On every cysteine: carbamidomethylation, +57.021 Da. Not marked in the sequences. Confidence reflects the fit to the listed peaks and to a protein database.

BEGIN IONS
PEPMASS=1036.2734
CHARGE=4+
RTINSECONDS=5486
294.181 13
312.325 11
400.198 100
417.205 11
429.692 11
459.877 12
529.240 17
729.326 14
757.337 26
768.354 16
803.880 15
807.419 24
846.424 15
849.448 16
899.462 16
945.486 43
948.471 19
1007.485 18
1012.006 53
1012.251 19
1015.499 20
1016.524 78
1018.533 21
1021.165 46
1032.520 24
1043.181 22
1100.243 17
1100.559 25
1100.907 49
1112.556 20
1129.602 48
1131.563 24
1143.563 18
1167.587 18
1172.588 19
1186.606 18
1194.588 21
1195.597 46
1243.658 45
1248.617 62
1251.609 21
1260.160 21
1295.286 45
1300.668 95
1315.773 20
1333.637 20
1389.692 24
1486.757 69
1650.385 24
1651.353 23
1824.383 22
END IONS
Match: VHYENNSPFLTITSMTRVIEVSHWGNIAVEENVDLK (prob. 0.90)
Modifications: none
Matched intensity: 38%
Bond coverage: 11 of 35
Order not shown by the fragments: V1-Y3, P8-H23, E30-K36
Peak identities:
y7+ 846.424
y8+ 945.486
y9+ 1016.524
y10+ 1129.602
y11+ 1243.658
y12+ 1300.668
y13+ 1486.757
y29+++ 1100.243
b3+ 400.198
b4+ 529.240
b6+ 757.337
b22-NH3++ 1251.609

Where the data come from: Biological source: Homo sapiens. Conditions of this sample: strain: U2OS; treatment: untreated; time: 0 h; extract: His10-SUMO-2 conjugate purification (denaturing). Proteins were digested with trypsin. Fragmentation technique: HCD.